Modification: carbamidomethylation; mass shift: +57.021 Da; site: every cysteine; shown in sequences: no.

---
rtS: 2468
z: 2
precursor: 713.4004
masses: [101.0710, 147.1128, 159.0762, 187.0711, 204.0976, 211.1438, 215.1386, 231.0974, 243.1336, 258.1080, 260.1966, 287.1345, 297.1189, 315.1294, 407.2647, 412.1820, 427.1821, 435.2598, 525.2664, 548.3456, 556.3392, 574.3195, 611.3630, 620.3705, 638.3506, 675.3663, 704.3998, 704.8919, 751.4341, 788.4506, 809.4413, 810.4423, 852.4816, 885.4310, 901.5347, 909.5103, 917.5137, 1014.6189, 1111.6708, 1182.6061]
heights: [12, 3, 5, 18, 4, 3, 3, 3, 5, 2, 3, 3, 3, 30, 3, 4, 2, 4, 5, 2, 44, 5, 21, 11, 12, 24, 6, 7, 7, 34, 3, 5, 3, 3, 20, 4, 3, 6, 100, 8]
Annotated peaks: y10 1111.6708, y10++ 556.3392, y7 788.4506, b3 315.1294, y6 675.3663, y11-H2O++ 611.3630, y8 901.5347, b2 187.0711, imm Q 101.0710, b6 638.3506, y11++ 620.3705, b7 751.4341, prec-NH3++ 704.8919, y9 1014.6189, prec-H2O++ 704.3998, b5 525.2664, y5 574.3195, a2 159.0762, internal EL 243.1336, b4 412.1820, internal LT 215.1386, y2 260.1966, y1 147.1128, a3 287.1345, b3-H2O 297.1189, internal PL 211.1438, b8 852.4816, internal EQ 258.1080
Best hit: GEQPLLLTNAELK
Est. probability: 99%
Alternatives: none
Intensity explained: 90%

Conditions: Sample conditions: run type: standard. The technique used to fragment the peptides was HCD. The sample consists of synthetic peptides.